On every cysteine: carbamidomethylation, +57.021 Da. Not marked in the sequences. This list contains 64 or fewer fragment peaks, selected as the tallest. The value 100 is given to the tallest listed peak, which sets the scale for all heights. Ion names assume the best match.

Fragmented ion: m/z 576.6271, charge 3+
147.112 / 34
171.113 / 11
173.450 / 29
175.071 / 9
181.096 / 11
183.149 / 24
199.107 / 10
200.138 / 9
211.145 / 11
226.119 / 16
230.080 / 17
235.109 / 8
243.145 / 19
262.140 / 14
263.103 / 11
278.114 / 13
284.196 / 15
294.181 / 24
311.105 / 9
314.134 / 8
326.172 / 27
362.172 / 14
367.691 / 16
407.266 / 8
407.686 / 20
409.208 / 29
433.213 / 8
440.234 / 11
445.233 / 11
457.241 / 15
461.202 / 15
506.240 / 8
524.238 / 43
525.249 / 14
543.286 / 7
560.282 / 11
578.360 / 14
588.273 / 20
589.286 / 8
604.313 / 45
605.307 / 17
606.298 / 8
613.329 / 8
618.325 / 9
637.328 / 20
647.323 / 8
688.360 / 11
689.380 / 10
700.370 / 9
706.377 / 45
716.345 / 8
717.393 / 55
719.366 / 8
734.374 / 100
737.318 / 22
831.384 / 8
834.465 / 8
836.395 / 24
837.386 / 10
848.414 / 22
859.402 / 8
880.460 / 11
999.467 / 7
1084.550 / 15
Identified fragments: 734.374 y6; 717.393 b6; 604.313 b5; 524.238 y4; 147.112 y1; 409.208 y3; 326.172 internal PID; 183.149 internal PI-CO; 848.414 y7; 637.328 y5; 243.145 b2; 226.119 b2-NH3; 367.691 y6 2+; 457.241 b4; 362.172 internal VDF; 262.140 y2; 278.114 internal YN; 211.145 internal PI; 880.460 b7; 263.103 internal DF; 700.370 b6-NH3; 235.109 internal DF-CO; 831.384 y7-NH3; 506.240 y8 2+
Possible sequences:
1) NKVDFLYNPIDFDK (confidence 0.99)
Mods: none; Formula: C81H118N18O24; Calculated mass: 1726.8566 Da; Explained intensity: 52%; Cleavages seen: 11 of 13; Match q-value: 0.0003; Precursor neutral mass: 1726.859 Da; Stretches of unproven order: N1-K2, V3-D4

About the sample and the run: Origin (species): Fusobacterium nucleatum subsp. nucleatum ATCC 23726. Conditions of this sample: strain: ATCC 23726. The enzyme used for digestion was trypsin. Peptides were fragmented with HCD and the spectra were recorded on Orbitrap Fusion.